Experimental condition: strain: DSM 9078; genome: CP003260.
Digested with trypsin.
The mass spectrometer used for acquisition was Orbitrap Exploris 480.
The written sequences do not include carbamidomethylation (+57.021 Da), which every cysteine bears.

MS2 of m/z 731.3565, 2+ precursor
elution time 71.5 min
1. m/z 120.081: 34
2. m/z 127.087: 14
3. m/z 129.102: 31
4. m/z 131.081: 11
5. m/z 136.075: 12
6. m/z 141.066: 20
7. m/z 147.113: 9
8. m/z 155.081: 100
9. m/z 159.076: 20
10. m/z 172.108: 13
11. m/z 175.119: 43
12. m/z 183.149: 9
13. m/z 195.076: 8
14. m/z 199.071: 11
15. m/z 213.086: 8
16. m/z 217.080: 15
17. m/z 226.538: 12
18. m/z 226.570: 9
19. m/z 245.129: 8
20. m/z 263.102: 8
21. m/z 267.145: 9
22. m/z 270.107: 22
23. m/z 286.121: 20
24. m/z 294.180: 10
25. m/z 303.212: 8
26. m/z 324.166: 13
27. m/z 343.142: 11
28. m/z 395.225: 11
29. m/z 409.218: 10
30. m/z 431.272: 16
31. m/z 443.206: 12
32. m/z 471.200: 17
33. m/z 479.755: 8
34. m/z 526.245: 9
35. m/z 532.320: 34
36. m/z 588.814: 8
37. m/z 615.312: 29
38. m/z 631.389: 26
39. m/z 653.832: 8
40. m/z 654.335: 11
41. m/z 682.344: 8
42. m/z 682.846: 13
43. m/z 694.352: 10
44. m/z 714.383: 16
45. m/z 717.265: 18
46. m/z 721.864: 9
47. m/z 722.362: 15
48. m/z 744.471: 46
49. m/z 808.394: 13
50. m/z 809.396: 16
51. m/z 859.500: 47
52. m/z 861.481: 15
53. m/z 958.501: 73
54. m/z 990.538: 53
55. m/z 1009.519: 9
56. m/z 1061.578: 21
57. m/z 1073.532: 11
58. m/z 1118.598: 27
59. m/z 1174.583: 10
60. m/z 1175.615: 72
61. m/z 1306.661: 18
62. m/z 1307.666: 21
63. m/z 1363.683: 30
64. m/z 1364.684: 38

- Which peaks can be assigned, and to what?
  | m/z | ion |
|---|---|
| 147.113 | y1 |
| 294.180 | y2 |
| 395.225 | y3 |
| 615.312 | y5 |
| 714.383 | y6 |
| 958.501 | y8 |
| 479.755 | y8^2 |
| 1073.532 | y9 |
| 1174.583 | y10 |
| 159.076 | b2 |
| 129.102 | y1-H2O |
| 141.066 | b2-H2O |
| 270.107 | b3-H2O |
| 131.081 | a2 |
| 120.081 | imm(F) |
| 136.075 | imm(Y) |

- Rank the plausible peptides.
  {"ASETDPFVGYTFK": 0.90}

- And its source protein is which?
  Elongation factor G (Ferpe_0029, H9U9J8), residues 287 to 299.